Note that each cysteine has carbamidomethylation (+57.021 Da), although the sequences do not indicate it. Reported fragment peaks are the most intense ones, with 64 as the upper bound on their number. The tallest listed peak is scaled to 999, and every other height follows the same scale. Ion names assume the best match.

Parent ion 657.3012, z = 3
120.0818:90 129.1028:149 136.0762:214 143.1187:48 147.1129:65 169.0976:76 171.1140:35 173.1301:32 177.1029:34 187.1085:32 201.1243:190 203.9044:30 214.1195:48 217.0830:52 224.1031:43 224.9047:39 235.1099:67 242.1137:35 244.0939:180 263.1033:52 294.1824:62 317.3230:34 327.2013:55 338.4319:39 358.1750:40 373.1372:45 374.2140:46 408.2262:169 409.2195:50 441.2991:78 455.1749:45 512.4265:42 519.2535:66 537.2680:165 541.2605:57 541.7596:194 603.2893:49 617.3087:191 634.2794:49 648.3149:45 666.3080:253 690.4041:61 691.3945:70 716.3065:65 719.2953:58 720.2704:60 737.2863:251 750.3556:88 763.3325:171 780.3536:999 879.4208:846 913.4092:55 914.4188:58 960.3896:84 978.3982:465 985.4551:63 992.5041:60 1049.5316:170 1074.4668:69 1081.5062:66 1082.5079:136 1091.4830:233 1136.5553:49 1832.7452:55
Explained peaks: 780.3536 (y6); 879.4208 (y7); 978.3982 (b9); 666.3080 (y5); 737.2863 (b6); 1091.4830 (b10); 617.3087 (y11^2+); 244.0939 (int NE); 763.3325 (y6-NH3); 1049.5316 (y9); 408.2262 (y3); 537.2680 (y4); 129.1028 (y1-H2O); 120.0818 (imm. F); 960.3896 (b9-H2O); 1074.4668 (b10-NH3); 519.2535 (y4-H2O); 147.1129 (y1); 985.4551 (prec^2+); 294.1824 (y2); 992.5041 (y8); 720.2704 (b6-NH3); 327.2013 (int IVN); 1136.5553 (y10); 143.1187 (int GI-CO); 214.1195 (int VN); 373.1372 (int NEE); 224.1031 (int PSG-H2O); 171.1140 (int GI); 242.1137 (int PSG); 177.1029 (a2)
ID: GFKN[Deamidated]ECPSGIVNEENFK (90%)
Modified residues: deamidation on N4 | Elemental formula: C85H128N22O30S | Calculated monoisotopic mass: 1968.8887 Da | Precursor mass error: -3.5 ppm | Bond coverage: 11 of 16 | From protein: A-type potassium channel modulatory protein KCNIP2 (KCNIP2, Q9NS61) | Protein's organism: Homo sapiens | Measured neutral mass: 1968.882 Da

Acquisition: The sample analysed here came from Homo sapiens. Proteolysis was carried out with trypsin. The fragmentation method was HCD.